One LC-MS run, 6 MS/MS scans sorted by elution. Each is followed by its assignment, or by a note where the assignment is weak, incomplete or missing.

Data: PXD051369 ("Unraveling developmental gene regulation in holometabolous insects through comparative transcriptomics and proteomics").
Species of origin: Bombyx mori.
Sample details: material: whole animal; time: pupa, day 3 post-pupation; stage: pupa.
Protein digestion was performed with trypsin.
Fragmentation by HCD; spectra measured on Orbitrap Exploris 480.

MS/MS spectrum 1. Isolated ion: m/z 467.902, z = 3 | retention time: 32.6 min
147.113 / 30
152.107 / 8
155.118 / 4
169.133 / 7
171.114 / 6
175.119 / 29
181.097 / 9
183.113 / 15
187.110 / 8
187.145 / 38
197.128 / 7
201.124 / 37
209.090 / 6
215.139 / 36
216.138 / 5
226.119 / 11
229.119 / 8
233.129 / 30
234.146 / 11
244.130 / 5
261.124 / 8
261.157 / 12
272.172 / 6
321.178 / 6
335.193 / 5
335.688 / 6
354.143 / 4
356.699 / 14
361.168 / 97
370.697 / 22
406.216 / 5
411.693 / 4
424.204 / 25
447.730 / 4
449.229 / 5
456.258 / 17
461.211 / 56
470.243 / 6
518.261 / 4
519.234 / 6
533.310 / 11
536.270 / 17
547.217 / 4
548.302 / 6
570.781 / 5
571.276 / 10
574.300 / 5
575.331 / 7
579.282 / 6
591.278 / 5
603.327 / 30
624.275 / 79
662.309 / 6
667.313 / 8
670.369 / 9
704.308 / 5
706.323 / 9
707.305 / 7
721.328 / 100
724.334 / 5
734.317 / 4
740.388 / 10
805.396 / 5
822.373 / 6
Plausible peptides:
1. RLE[Carbamidomethyl]FHATNDNK	40%
2. [Carbamidomethyl]-RLEFHATNDNK	20%
3. another sequence or form	40%
Measured neutral mass: 1400.684 Da
Fragment assignments, assuming the first:
147.11	y1
244.13	y2-NH3
261.16	y2
370.70	b5(2+)
406.22	b6(2+)
447.73	b7-H2O(2+)
456.26	b3
571.28	b9(2+)
575.33	a4
591.28	y5
603.33	b4
662.31	y6
740.39	b5

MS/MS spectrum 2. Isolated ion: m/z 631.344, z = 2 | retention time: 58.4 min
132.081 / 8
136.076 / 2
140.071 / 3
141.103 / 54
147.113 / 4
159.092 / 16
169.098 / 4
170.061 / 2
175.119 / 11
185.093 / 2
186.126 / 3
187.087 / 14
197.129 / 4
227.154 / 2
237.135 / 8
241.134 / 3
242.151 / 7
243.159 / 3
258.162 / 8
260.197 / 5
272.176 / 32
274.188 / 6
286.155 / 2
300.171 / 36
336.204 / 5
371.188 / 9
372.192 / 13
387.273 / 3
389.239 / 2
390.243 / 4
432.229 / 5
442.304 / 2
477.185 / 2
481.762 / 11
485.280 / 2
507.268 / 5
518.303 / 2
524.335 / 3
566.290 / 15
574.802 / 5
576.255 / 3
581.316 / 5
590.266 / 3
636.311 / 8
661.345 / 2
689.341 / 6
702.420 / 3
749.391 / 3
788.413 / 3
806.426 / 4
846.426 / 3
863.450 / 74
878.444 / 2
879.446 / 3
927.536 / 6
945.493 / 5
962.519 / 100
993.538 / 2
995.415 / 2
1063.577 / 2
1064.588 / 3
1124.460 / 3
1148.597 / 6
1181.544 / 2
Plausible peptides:
1. LWVGN[Ammonia-loss]GQHIVR	50%
2. LWVGNGQ[Ammonia-loss]HIVR	20%
3. another sequence or form	30%
Measured neutral mass: 1260.673 Da
Fragment assignments, assuming the first:
159.09	W immonium
175.12	y1
258.16	int WV-CO
272.18	a2
274.19	y2
286.16	int WV
300.17	b2
387.27	y3
432.23	y8(2+)
481.76	y9(2+)
524.34	y4
566.29	y10-NH3(2+)
574.80	y10(2+)
806.43	y7
846.43	y8-NH3
863.45	y8
945.49	y9-NH3
962.52	y9
1148.60	y10

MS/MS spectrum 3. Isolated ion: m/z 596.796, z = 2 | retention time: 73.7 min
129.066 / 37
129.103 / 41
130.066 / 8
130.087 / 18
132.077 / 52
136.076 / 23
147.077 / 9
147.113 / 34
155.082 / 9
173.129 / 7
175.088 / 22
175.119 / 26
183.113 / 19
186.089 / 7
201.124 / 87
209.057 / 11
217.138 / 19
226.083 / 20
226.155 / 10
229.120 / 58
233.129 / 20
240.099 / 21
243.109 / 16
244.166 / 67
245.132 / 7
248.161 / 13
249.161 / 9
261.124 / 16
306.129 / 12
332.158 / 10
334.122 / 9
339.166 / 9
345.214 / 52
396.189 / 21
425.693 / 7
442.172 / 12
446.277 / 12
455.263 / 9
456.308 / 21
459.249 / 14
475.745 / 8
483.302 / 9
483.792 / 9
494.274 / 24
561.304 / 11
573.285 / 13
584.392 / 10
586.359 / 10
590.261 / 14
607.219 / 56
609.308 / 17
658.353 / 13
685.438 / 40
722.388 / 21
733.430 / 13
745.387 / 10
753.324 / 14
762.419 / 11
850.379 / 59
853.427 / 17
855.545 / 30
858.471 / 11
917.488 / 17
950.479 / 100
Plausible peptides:
1. DLLPYAC[Carbamidomethyl]DPK at M+1	90%
Modifications: carbamidomethylation on C7 | Share of listed intensity explained: 35% | Backbone bonds with an ion: 6 of 9 | Taxon: Bombyx mori | Measured neutral mass: 1191.577 Da (M+1 peak)
Fragment assignments:
129.10	y1-H2O
130.09	y1-NH3
136.08	Y immonium
147.11	y1
201.12	a2
226.16	y2-H2O
229.12	b2
244.17	y2
425.69	y7(2+)
590.26	y5
607.22	int PYAC[Carbamidomethyl]D
753.32	y6
850.38	y7

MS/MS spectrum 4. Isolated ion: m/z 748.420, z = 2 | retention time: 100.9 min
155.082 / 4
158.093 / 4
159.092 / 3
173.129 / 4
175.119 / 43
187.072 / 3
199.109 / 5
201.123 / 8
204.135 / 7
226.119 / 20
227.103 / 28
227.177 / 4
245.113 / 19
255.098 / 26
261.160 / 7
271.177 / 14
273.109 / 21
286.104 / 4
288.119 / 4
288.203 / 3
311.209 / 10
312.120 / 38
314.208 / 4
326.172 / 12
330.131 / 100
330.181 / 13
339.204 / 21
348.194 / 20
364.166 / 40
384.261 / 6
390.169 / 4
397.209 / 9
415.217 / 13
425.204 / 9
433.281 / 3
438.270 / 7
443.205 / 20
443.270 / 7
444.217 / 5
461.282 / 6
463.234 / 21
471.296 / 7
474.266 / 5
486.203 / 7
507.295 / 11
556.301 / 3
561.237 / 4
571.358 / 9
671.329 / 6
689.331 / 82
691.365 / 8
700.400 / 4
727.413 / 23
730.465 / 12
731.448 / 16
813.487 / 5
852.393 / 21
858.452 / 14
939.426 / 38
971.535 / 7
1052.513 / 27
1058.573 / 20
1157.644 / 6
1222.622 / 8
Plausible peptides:
1. [Delta:H(2)C(2)]-AGALVSIMPGVPTTR	80%
2. another sequence or form	20%
Measured neutral mass: 1494.825 Da
Fragment assignments:
155.08	b2
158.09	y1-NH3
175.12	y1
226.12	b3
311.21	a4
339.20	b4
438.27	b5
474.27	y4
507.30	b6-H2O
727.41	y7
858.45	y8
971.54	y9
1058.57	y10
1157.64	y11

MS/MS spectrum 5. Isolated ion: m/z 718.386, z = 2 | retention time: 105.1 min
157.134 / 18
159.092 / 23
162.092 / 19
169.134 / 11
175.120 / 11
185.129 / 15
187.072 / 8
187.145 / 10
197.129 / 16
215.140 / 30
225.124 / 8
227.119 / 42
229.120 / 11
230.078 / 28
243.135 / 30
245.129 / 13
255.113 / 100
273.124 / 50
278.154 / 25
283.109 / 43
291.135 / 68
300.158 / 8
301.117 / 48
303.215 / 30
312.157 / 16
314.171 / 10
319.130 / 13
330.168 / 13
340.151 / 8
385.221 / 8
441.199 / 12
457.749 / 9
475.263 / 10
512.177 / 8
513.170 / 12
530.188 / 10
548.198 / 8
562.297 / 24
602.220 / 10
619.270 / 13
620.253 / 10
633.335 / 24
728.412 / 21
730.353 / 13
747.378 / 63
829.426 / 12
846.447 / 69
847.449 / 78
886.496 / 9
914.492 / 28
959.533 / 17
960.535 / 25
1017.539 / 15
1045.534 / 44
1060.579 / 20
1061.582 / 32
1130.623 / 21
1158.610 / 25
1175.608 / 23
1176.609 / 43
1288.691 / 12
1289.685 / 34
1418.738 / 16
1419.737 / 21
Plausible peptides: no confident match
Measured neutral mass: 1434.757 Da

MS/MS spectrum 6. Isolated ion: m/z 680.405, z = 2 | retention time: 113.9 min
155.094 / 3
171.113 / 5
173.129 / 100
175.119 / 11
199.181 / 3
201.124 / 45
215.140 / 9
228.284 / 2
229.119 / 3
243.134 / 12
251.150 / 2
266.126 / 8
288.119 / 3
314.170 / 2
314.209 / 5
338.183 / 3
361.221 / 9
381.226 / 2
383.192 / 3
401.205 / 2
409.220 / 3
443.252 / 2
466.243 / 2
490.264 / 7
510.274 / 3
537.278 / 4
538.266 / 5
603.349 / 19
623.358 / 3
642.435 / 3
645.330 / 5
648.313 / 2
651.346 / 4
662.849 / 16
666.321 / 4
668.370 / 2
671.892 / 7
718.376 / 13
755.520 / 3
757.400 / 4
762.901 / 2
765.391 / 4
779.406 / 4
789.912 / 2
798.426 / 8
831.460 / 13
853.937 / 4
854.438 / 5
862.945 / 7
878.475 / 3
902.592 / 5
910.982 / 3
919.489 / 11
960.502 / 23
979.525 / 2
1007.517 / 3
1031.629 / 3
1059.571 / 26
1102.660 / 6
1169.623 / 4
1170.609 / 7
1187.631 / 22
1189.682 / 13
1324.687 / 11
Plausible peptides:
1. [Acetyl]-KSAEFLLQLLR	85%
2. another sequence or form	15%
Modifications: acetylation on the N-terminus | Share of listed intensity explained: 15% | Backbone bonds with an ion: 8 of 10 | Taxon: Bombyx mori | Measured neutral mass: 1358.795 Da
Fragment assignments:
171.11	b1
175.12	y1
642.44	y5
671.89	precursor-NH3(2+)
718.38	b6
755.52	y6
831.46	b7
902.59	y7
1031.63	y8
1102.66	y9
1189.68	y10